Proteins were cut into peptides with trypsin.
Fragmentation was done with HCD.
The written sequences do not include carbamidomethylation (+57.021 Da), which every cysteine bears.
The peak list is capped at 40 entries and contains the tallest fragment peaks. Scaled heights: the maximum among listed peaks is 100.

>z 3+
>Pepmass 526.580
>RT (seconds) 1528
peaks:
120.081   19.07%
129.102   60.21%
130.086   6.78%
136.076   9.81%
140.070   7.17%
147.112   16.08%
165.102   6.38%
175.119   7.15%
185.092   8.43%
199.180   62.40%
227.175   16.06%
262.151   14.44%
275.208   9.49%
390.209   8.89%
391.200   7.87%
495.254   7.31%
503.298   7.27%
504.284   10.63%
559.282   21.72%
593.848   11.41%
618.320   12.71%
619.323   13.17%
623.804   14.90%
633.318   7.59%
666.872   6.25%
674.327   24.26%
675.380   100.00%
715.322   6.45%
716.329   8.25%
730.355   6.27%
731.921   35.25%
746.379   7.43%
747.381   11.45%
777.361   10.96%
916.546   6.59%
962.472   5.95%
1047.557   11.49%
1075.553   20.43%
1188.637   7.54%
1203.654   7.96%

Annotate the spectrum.
175.119,y1
262.151,y2
495.254,y8^2+
559.282,y9^2+
623.804,y10^2+
633.318,y5
674.327,y11^2+

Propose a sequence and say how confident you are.
ETTEQRAEELESR - 0.90
Probable co-eluting peptide: AKEEQELQDIQSR (3+), giving y3 390.209, y5 618.320, b6 715.322, y6 746.379